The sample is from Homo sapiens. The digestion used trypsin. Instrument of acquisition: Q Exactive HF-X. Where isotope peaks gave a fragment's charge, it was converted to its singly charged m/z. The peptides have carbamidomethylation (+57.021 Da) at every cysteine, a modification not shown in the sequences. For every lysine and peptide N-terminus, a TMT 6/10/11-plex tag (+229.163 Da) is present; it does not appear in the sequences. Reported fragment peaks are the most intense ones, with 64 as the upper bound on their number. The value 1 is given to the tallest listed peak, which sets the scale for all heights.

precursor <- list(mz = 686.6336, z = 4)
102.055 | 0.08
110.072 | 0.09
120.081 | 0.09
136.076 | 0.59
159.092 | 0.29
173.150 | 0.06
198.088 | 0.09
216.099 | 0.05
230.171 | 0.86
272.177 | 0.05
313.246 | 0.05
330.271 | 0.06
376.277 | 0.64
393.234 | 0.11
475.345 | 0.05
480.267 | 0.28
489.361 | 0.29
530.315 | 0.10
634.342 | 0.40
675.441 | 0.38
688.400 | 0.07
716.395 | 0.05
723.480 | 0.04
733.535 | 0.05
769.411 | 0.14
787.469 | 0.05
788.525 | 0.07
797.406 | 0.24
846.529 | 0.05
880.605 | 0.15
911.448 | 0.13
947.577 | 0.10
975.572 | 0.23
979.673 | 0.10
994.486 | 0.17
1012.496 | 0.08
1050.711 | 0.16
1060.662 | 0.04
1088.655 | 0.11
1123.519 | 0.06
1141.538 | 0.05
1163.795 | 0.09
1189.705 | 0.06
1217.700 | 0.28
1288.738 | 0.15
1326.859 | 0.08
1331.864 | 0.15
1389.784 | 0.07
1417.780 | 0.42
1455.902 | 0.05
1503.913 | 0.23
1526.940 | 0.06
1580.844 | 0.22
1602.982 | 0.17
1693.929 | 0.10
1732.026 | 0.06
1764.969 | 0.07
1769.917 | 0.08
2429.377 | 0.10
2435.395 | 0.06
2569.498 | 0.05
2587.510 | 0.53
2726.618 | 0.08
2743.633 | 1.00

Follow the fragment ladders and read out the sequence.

For the precursor at m/z 686.6336 in charge state 4+, the neutral mass is 2742.505 Da.

y fragments, read from the C-terminus, starting with one water and one proton (19.018):
y1 376.277: +357.259 = K(+229.16)
y2 489.361: +113.084 = L/I
y3 675.441: +186.080 = W
y4 788.525: +113.084 = L/I
y6 1331.864: +543.339 = a gap that may be K(+229.16) + W (this step gives no order)
y8 1503.913: +172.049 = a gap that may be D + G (this step gives no order)
y9 1602.982: +99.069 = V
y10 1732.026: +129.044 = E
Between the last y ion and the whole peptide (MH+): 1011.49 = a gap, not read here

b series (read from the N-terminus; start 1.007, a proton):
b1 393.234: +392.227 = Y with the terminal +229.16
b2 480.267: +87.033 = S
b4 634.342: +154.075 = a gap that may be G + P (this step gives no order)
b5 797.406: +163.064 = Y
b6 911.448: +114.042 = N
b7 1012.496: +101.048 = T
b8 1141.538: +129.042 = E
b(n) 1769.917: +628.379 = a gap, not read here

From b 1769.917, y 1331.864 and the neutral mass: 357.26 = K(+229.16)
From b 1769.917, y 788.525 and the neutral mass: 186.08 = W

The steps fix YS[154.075 Da]YNTEV[172.049 Da]KWLWLK, where a mass stands for residues that they leave open. Mass does not tell L from I, so L stands for either.

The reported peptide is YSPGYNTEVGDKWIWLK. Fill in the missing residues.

154.075 Da is PG, whose residues add up to 154.074.
172.049 Da is GD, whose residues add up to 172.048.
Total: 2742.499 Da calculated, 2742.505 Da from the precursor.

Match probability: 0.99
Marked peaks: 376.277: y1; 489.361: y2; 675.441: y3; 788.525: y4; 1331.864: y6; 1503.913: y8; 1602.982: y9; 1732.026: y10; 393.234: b1; 480.267: b2; 634.342: b4; 797.406: b5; 911.448: b6; 1012.496: b7; 1141.538: b8; 1769.917: b12; 994.486: b7-18; 1123.519: b8-18; 769.411: a5; 198.088: internal-NT-18; 216.099: internal-NT; 530.315: internal-GDK; 716.395: internal-GDKW; 102.055: imm. E; 136.076: imm. Y; 159.092: imm. W; 230.171: cleaved tag